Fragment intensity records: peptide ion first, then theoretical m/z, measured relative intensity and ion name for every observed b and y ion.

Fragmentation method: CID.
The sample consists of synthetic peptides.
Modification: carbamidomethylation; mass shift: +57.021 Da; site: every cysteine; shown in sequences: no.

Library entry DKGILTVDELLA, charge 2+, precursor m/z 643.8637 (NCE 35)
mz 203.139, I 60, assignment y2 / mz 244.129, I 20, assignment b2 / mz 301.151, I 10, assignment b3 / mz 314.687, I 10, assignment b6^2+ / mz 316.223, I 30, assignment y3 / mz 414.235, I 130, assignment b4 / mz 445.266, I 30, assignment y4 / mz 486.256, I 40, assignment b9^2+
mz 527.319, I 340, assignment b5 / mz 542.798, I 390, assignment b10^2+ / mz 560.293, I 130, assignment y5 / mz 586.350, I 320, assignment y11^2+ / mz 599.340, I 999, assignment b11^2+ / mz 628.366, I 260, assignment b6 / mz 659.361, I 70, assignment y6 / mz 727.435, I 320, assignment b7
mz 760.409, I 190, assignment y7 / mz 842.462, I 60, assignment b8 / mz 873.493, I 170, assignment y8 / mz 971.504, I 90, assignment b9 / mz 986.577, I 10, assignment y9 / mz 1043.598, I 30, assignment y10 / mz 1084.589, I 779, assignment b10 / mz 1197.672, I 10, assignment b11

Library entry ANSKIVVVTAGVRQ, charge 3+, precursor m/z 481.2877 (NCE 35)
mz 147.076, I 30, assignment y1 / mz 186.087, I 10, assignment b2 / mz 265.656, I 60, assignment y5^2+ / mz 303.178, I 70, assignment y2 / mz 307.187, I 10, assignment b6^2+ / mz 316.180, I 190, assignment y6^2+ / mz 356.721, I 100, assignment b7^2+ / mz 365.714, I 60, assignment y7^2+
mz 401.214, I 30, assignment b4 / mz 402.246, I 170, assignment y3 / mz 406.255, I 220, assignment b8^2+ / mz 415.248, I 10, assignment y8^2+ / mz 456.779, I 250, assignment b9^2+ / mz 459.267, I 999, assignment y4 / mz 492.298, I 180, assignment b10^2+ / mz 514.298, I 20, assignment b5
mz 520.809, I 170, assignment b11^2+ / mz 521.324, I 120, assignment y10^2+ / mz 530.305, I 230, assignment y5 / mz 570.343, I 70, assignment b12^2+ / mz 585.372, I 20, assignment y11^2+ / mz 613.367, I 60, assignment b6 / mz 628.888, I 20, assignment y12^2+ / mz 631.352, I 200, assignment y6
mz 648.393, I 370, assignment b13^2+ / mz 712.435, I 160, assignment b7 / mz 730.421, I 20, assignment y7 / mz 811.504, I 130, assignment b8 / mz 912.551, I 30, assignment b9

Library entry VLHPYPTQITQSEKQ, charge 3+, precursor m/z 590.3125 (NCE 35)
mz 275.171, I 50, assignment y2 / mz 310.156, I 20, assignment y5^2+ / mz 350.219, I 30, assignment b3 / mz 360.680, I 100, assignment y6^2+ / mz 404.214, I 80, assignment y3 / mz 404.721, I 20, assignment b7^2+ / mz 417.222, I 80, assignment y7^2+ / mz 468.751, I 150, assignment b8^2+
mz 481.251, I 20, assignment y8^2+ / mz 491.246, I 190, assignment y4 / mz 525.293, I 370, assignment b9^2+ / mz 575.816, I 380, assignment b10^2+ / mz 580.301, I 20, assignment y10^2+ / mz 610.335, I 30, assignment b5 / mz 619.305, I 160, assignment y5 / mz 639.846, I 170, assignment b11^2+
mz 661.833, I 10, assignment y11^2+ / mz 683.362, I 110, assignment b12^2+ / mz 710.359, I 30, assignment y12^2+ / mz 720.352, I 260, assignment y6 / mz 747.883, I 240, assignment b13^2+ / mz 778.889, I 40, assignment y13^2+ / mz 808.435, I 30, assignment b7 / mz 811.930, I 999, assignment b14^2+
mz 833.436, I 100, assignment y7 / mz 835.431, I 20, assignment y14^2+ / mz 936.494, I 150, assignment b8 / mz 1049.578, I 80, assignment b9

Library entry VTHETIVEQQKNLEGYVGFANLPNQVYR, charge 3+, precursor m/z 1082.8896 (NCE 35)
mz 338.182, I 30, assignment y2 / mz 437.251, I 30, assignment y3 / mz 467.225, I 10, assignment b4 / mz 565.309, I 10, assignment y4 / mz 568.273, I 10, assignment b5 / mz 639.833, I 10, assignment y11^2+ / mz 679.352, I 10, assignment y5 / mz 681.357, I 60, assignment b6
mz 689.367, I 20, assignment y12^2+ / mz 704.365, I 20, assignment b12^2+ / mz 760.907, I 30, assignment b13^2+ / mz 776.405, I 779, assignment y6 / mz 780.425, I 70, assignment b7 / mz 799.410, I 30, assignment y14^2+ / mz 825.428, I 80, assignment b14^2+ / mz 853.939, I 60, assignment b15^2+
mz 863.931, I 20, assignment y15^2+ / mz 889.489, I 130, assignment y7 / mz 909.468, I 50, assignment b8 / mz 920.473, I 10, assignment y16^2+ / mz 935.471, I 250, assignment b16^2+ / mz 977.495, I 20, assignment y17^2+ / mz 985.005, I 589, assignment b17^2+ / mz 1003.532, I 260, assignment y8
mz 1013.516, I 210, assignment b18^2+ / mz 1037.526, I 40, assignment b9 / mz 1041.542, I 30, assignment y18^2+ / mz 1074.569, I 140, assignment y9 / mz 1087.050, I 20, assignment b19^2+ / mz 1105.571, I 10, assignment y19^2+ / mz 1122.568, I 290, assignment b20^2+ / mz 1165.585, I 50, assignment b10
mz 1169.601, I 30, assignment y20^2+ / mz 1179.590, I 240, assignment b21^2+ / mz 1221.637, I 80, assignment y10 / mz 1234.122, I 20, assignment y21^2+ / mz 1236.132, I 999, assignment b22^2+ / mz 1278.659, I 360, assignment y11 / mz 1283.656, I 60, assignment y22^2+ / mz 1284.658, I 50, assignment b23^2+
mz 1293.680, I 10, assignment b11 / mz 1341.680, I 20, assignment b24^2+ / mz 1377.727, I 70, assignment y12 / mz 1390.722, I 40, assignment y24^2+ / mz 1405.709, I 80, assignment b25^2+ / mz 1407.723, I 30, assignment b12 / mz 1455.243, I 160, assignment y25^2+ / mz 1520.807, I 20, assignment b13
mz 1536.775, I 100, assignment b27^2+ / mz 1540.791, I 10, assignment y13 / mz 1597.812, I 40, assignment y14 / mz 1649.849, I 40, assignment b14 / mz 1869.934, I 20, assignment b16 / mz 1969.003, I 20, assignment b17